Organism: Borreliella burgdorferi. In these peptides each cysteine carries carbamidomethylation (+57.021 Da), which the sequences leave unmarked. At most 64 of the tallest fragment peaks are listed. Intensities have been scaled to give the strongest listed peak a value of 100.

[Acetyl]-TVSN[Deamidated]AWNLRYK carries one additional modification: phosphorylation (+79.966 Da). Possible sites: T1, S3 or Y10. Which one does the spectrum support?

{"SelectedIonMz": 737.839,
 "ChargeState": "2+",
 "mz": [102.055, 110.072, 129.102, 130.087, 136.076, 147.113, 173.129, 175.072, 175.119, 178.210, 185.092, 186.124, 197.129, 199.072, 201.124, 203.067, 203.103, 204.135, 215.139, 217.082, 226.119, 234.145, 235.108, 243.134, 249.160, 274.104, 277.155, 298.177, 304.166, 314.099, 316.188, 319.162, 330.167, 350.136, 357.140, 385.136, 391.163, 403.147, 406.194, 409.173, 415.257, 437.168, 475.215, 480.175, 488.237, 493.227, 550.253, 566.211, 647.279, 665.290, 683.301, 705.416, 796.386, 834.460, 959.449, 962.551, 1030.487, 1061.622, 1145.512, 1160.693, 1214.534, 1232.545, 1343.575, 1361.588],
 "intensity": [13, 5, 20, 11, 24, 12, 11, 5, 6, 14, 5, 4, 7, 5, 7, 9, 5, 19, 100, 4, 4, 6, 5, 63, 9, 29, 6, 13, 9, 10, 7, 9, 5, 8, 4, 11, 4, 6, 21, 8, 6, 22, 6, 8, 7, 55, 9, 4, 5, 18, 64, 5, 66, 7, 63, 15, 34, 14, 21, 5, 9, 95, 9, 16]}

Modification at Y10 explains y6 at 959.449, y7 at 1030.487 and y8 at 1145.512; modification at S3 does not. It is Y10, and not T1, that fits b2 at 243.134, y6 at 959.449 and y9 at 1232.545. Position of the modification: Y10. Written out: [Acetyl]-TVSN[Deamidated]AWNLRY[Phospho]K.

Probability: 85%
Lower-ranked matches: LEYTEM[Oxidation]KSDGTGK | 5%
Ion assignments (top candidate): 147.113: y1, 959.449: y6, 1030.487: y7, 1145.512: y8, 1232.545: y9, 243.134: b2, 330.167: b3, 129.102: y1-H2O, 130.087: y1-NH3, 1214.534: y9-H2O, 215.139: a2, 175.072: internal SN[Deamidated]-CO, 203.067: internal SN[Deamidated], 274.104: internal SN[Deamidated]A, 136.076: Y immonium